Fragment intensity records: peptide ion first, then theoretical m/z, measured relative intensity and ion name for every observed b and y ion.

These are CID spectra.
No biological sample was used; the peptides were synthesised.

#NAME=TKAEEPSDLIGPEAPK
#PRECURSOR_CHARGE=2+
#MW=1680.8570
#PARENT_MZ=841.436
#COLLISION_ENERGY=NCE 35
idx, mz, INTENSITY, annotation
1, 1123.599, 100, y11
2, 598.320, 28, y6
3, 1452.722, 27, y14
4, 824.488, 20, y8
5, 1084.552, 19, b10
6, 559.272, 18, b5
7, 1252.642, 18, y12
8, 541.298, 17, y5
9, 1438.706, 12, b14
10, 1381.685, 11, y13
11, 858.384, 9, b8
12, 711.404, 8, y7
13, 790.912, 5, y15++
14, 1141.573, 5, b11
15, 1367.669, 5, b13
16, 412.747, 4, y8++
17, 430.230, 4, b4
18, 486.238, 4, b9++
19, 971.468, 4, b9
20, 1026.547, 4, y10
21, 315.203, 3, y3
22, 542.780, 3, b10++
23, 939.515, 3, y9
24, 244.166, 2, y2
25, 301.187, 2, b3
26, 470.261, 1, y9++
27, 562.303, 1, y11++
28, 656.325, 1, b6
29, 743.357, 1, b7

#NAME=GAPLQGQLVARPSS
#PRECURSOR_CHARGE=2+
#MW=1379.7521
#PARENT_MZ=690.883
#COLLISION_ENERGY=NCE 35
idx, mz, INTENSITY, annotation
1, 626.854, 100, y12++
2, 1091.632, 53, b11
3, 662.373, 25, y13++
4, 517.273, 23, y5
5, 446.236, 21, y4
6, 616.341, 20, y6
7, 864.494, 19, b9
8, 935.531, 18, b10
9, 290.135, 17, y3
10, 914.505, 15, y9
11, 546.320, 14, b11++
12, 638.362, 14, b13++
13, 652.341, 9, b7
14, 765.425, 7, b8
15, 1042.564, 6, y10
16, 339.203, 5, b4
17, 521.786, 4, y10++
18, 594.846, 4, b12++
19, 729.425, 4, y7
20, 467.261, 3, b5
21, 524.283, 3, b6
22, 578.328, 3, y11++
23, 857.484, 3, y8
24, 457.756, 2, y9++
25, 429.246, 1, y8++

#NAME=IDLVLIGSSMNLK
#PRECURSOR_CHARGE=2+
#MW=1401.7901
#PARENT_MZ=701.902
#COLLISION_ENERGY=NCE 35
idx, mz, INTENSITY, annotation
1, 736.366, 100, y7
2, 679.344, 59, y6
3, 667.439, 57, b6
4, 849.450, 41, y8
5, 554.355, 39, b5
6, 962.534, 34, y9
7, 441.271, 25, b4
8, 587.847, 22, y11++
9, 592.312, 19, y5
10, 724.460, 14, b7
11, 505.280, 13, y4
12, 342.202, 10, b3
13, 811.492, 9, b8
14, 1256.692, 9, b12
15, 374.240, 8, y3
16, 898.524, 7, b9
17, 1061.602, 6, y10
18, 645.360, 5, y12++
19, 1143.608, 5, b11
20, 260.197, 4, y2
21, 1029.565, 4, b10
22, 425.229, 3, y8++
23, 229.118, 2, b2
24, 1174.686, 2, y11
25, 340.176, 1, y6++
26, 368.687, 1, y7++
27, 531.305, 1, y10++

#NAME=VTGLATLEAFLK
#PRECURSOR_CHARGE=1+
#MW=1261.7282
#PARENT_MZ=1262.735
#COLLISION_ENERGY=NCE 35
idx, mz, INTENSITY, annotation
1, 821.477, 100, y7
2, 856.477, 98, b9
3, 1003.546, 89, b10
4, 892.514, 88, y8
5, 607.345, 84, y5
6, 785.440, 80, b8
7, 720.429, 73, y6
8, 1062.619, 73, y10
9, 478.302, 48, y4
10, 1116.630, 41, b11
11, 656.398, 38, b7
12, 1163.667, 27, y11
13, 543.314, 16, b6
14, 442.266, 12, b5
15, 1005.598, 12, y9
16, 407.265, 7, y3

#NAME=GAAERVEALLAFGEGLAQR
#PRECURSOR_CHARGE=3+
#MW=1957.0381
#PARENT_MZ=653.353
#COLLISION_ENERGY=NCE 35
idx, mz, INTENSITY, annotation
1, 792.923, 100, b16++
2, 614.838, 69, b12++
3, 828.441, 64, b17++
4, 730.384, 59, y7
5, 707.870, 57, b14++
6, 736.381, 46, b15++
7, 544.320, 44, y5
8, 374.215, 39, y3
9, 541.304, 35, b11++
10, 892.471, 34, b18++
11, 643.349, 30, b13++
12, 877.453, 27, y8
13, 505.785, 26, b10++
14, 487.299, 19, y4
15, 673.363, 19, y6
16, 303.178, 17, y2
17, 439.230, 13, y8++
18, 1081.600, 12, b11
19, 737.407, 10, y14++
20, 1010.563, 10, b10
21, 713.358, 9, b7
22, 784.395, 9, b8
23, 897.479, 9, b9
24, 948.490, 9, y9
25, 474.749, 7, y9++
26, 485.247, 6, b5
27, 587.833, 6, y11++
28, 449.243, 5, b9++
29, 531.291, 5, y10++
30, 357.182, 4, b7++
31, 623.351, 4, y12++
32, 879.979, 4, y16++
33, 815.457, 3, y15++
34, 687.872, 2, y13++
35, 1061.574, 2, y10
36, 1228.668, 2, b12
37, 243.127, 1, b5++
38, 392.701, 1, b8++
39, 584.315, 1, b6
40, 915.497, 1, y17++

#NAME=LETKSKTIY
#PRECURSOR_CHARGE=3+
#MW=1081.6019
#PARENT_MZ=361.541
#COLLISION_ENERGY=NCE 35
idx, mz, INTENSITY, annotation
1, 420.745, 100, y7++
2, 485.266, 52, y8++
3, 182.081, 37, y1
4, 243.134, 27, b2
5, 451.271, 26, b8++
6, 611.340, 8, y5
7, 344.182, 5, b3
8, 280.158, 4, b5++
9, 394.729, 4, b7++
10, 236.642, 3, b4++
11, 788.451, 3, b7
12, 306.174, 2, y5++
13, 472.277, 2, b4
14, 524.308, 2, y4
15, 370.221, 1, y6++

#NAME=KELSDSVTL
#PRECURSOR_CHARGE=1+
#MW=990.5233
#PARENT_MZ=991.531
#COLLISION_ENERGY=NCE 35
idx, mz, INTENSITY, annotation
1, 759.388, 100, b7
2, 860.436, 50, b8
3, 573.288, 33, b5
4, 371.229, 9, b3
5, 660.320, 8, b6
6, 458.261, 4, b4
7, 621.309, 3, y6
8, 734.393, 3, y7
9, 863.436, 3, y8

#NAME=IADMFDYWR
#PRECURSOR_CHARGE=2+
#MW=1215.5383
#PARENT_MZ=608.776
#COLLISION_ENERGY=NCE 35
idx, mz, INTENSITY, annotation
1, 1032.424, 100, y7
2, 786.357, 92, y5
3, 639.289, 53, y4
4, 300.155, 32, b3
5, 917.397, 26, y6
6, 524.262, 19, y3
7, 1103.462, 19, y8
8, 578.264, 18, b5
9, 361.198, 13, y2
10, 431.196, 10, b4
11, 693.291, 10, b6
12, 185.128, 8, b2
13, 856.355, 7, b7
14, 1042.434, 6, b8
15, 516.716, 5, y7++
16, 552.234, 4, y8++
17, 393.682, 2, y5++
18, 175.119, 1, y1
19, 459.202, 1, y6++